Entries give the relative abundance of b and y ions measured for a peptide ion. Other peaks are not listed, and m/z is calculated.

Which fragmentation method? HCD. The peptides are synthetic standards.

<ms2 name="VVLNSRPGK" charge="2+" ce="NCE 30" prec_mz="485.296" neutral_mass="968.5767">
<mz>147.113 199.144 301.187 312.228 386.227 435.761 544.320 658.363 771.447 870.516</mz>
<intensity>1600 4499 600 400 2600 1400 1700 5000 9999 600</intensity>
<annotation>"y1" "b2" "y3" "b3" "y7²⁺" "y8²⁺" "y5" "y6" "y7" "y8"</annotation>
</ms2>

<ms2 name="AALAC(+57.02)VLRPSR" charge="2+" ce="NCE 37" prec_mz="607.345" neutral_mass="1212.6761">
<mz>143.081 175.119 256.166 262.151 314.698 327.203 359.204 364.232 444.248 479.766 487.233 536.308 571.827 586.302 628.389 699.386 727.457 855.487 887.488 958.525 1039.572 1071.609</mz>
<intensity>3701 6098 9999 500 500 2400 8100 1000 1500 3100 700 4599 3100 700 900 500 1100 3200 1999 1899 1500 400</intensity>
<annotation>"b2" "y1" "b3" "y2" "y5²⁺" "b4" "y3" "y6²⁺" "y7²⁺" "y8²⁺" "b5" "y9²⁺" "y10²⁺" "b6" "y5" "b7" "y6" "b8" "y7" "y8" "b10" "y9"</annotation>
</ms2>

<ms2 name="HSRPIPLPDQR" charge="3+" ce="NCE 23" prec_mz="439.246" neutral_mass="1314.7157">
<mz>175.119 258.132 296.172 303.178 344.698 363.201 401.240 418.204 507.280 515.257 589.836 591.336 628.341 725.394 801.473</mz>
<intensity>200 1400 1300 8100 2800 800 6201 400 9999 4699 1500 1300 300 700 1000</intensity>
<annotation>"y1" "y4²⁺" "b5²⁺" "y2" "b6²⁺" "y6²⁺" "b7²⁺" "y3" "b9²⁺" "y4" "y10²⁺" "b5" "y5" "y6" "b7"</annotation>
</ms2>

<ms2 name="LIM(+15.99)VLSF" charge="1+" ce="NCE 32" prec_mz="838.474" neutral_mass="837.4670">
<mz>227.175 253.118 374.211 473.279 586.363</mz>
<intensity>1100 300 9999 3401 300</intensity>
<annotation>"b2" "y2" "b3" "b4" "b5"</annotation>
</ms2>

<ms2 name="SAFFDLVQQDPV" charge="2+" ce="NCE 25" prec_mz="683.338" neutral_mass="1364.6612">
<mz>159.076 215.139 306.145 330.166 453.213 458.225 586.283 681.324 685.352 780.393 798.436 908.451 913.463 1036.510 1060.531 1151.537</mz>
<intensity>300 9999 1400 1899 300 800 1999 2400 800 2199 200 600 200 400 200 1400</intensity>
<annotation>"b2" "y2" "b3" "y3" "b4" "y4" "y5" "b6" "y6" "b7" "y7" "b8" "y8" "b9" "y9" "b10"</annotation>
</ms2>

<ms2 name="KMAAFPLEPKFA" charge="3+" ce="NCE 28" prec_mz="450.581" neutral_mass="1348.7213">
<mz>231.639 237.123 323.673 331.180 365.218 401.229 402.217 462.271 549.285 591.314 646.338 704.398 759.422 801.451 888.465</mz>
<intensity>800 500 1700 200 900 3200 1899 5698 9999 1600 500 900 1500 600 200</intensity>
<annotation>"y4²⁺" "y2" "b6²⁺" "b3" "y3" "y7²⁺" "b4" "y4" "b5" "y5" "b6" "y6" "b7" "y7" "b8"</annotation>
</ms2>

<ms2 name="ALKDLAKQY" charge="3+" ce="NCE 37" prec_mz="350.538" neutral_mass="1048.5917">
<mz>182.081 185.128 214.629 255.140 310.140 313.223 428.250 433.243 438.235 509.272 541.334 612.372 622.356 737.383</mz>
<intensity>5600 2099 500 100 2700 1100 9999 200 3100 800 1600 400 200 300</intensity>
<annotation>"y1" "b2" "b4²⁺" "y4²⁺" "y2" "b3" "b4" "y7²⁺" "y3" "y4" "b5" "b6" "y5" "y6"</annotation>
</ms2>

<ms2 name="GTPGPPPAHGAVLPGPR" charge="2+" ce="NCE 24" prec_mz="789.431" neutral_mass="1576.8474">
<mz>426.246 633.359 661.870 710.396 766.457 812.405 903.516 1071.606 1168.659 1265.711 1322.733</mz>
<intensity>300 1700 200 9999 300 200 100 200 400 200 200</intensity>
<annotation>"y4" "y13²⁺" "y14²⁺" "y15²⁺" "y8" "b9" "y9" "y11" "y12" "y13" "y14"</annotation>
</ms2>

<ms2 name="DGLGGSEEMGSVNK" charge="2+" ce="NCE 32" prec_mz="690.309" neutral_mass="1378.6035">
<mz>147.113 173.056 261.156 286.140 343.161 360.224 400.183 447.256 504.278 604.285 635.318 745.300 764.361 893.403 980.435 1037.457 1094.478 1207.562</mz>
<intensity>500 900 2199 1400 700 800 300 900 2800 300 2700 300 1899 1600 2300 3401 9999 100</intensity>
<annotation>"y1" "b2" "y2" "b3" "b4" "y3" "b5" "y4" "y5" "y12²⁺" "y6" "b8" "y7" "y8" "y9" "y10" "y11" "y12"</annotation>
</ms2>

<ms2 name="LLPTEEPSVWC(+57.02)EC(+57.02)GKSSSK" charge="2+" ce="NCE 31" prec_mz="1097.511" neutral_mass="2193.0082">
<mz>147.113 227.175 234.145 321.177 408.209 536.304 554.318 593.325 664.292 683.361 753.356 756.334 820.856 882.399 885.377 935.901 984.427 1024.459 1040.969 1042.429 1228.509 1327.577 1414.609 1511.662 1640.704</mz>
<intensity>200 1100 500 500 2099 700 200 1100 200 600 1800 2600 500 1000 700 700 9999 100 400 2800 4699 700 800 6201 700</intensity>
<annotation>"y1" "b2" "y2" "y3" "y4" "y5" "b5" "y6" "y11²⁺" "b6" "y7" "y13²⁺" "y14²⁺" "y8" "y15²⁺" "y16²⁺" "y17²⁺" "b18²⁺" "y18²⁺" "y9" "y10" "y11" "y12" "y13" "y14"</annotation>
</ms2>

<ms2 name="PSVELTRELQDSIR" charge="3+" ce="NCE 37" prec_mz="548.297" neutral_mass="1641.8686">
<mz>175.119 185.092 284.160 288.203 375.235 413.203 490.262 508.778 559.302 615.844 618.321 680.365 729.899 731.405 773.415 860.447</mz>
<intensity>1300 1300 200 100 2900 200 400 200 700 1800 500 2800 3601 700 9999 700</intensity>
<annotation>"y1" "b2" "b3" "y2" "y3" "b4" "y4" "y8²⁺" "y9²⁺" "y10²⁺" "y5" "y11²⁺" "y12²⁺" "y6" "y13²⁺" "y7"</annotation>
</ms2>

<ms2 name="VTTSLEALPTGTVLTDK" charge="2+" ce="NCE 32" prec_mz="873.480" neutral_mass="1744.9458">
<mz>147.113 201.123 262.140 302.171 363.187 389.203 476.271 575.340 631.330 676.388 702.367 733.409 815.451 834.457 931.509 1044.594 1115.631 1244.673 1357.757 1444.789 1545.837</mz>
<intensity>300 1000 400 200 700 200 1200 500 200 200 400 700 200 200 9999 1899 2099 1800 400 300 200</intensity>
<annotation>"y1" "b2" "y2" "b3" "y3" "b4" "y4" "y5" "b6" "y6" "b7" "y7" "b8" "y8" "y9" "y10" "y11" "y12" "y13" "y14" "y15"</annotation>
</ms2>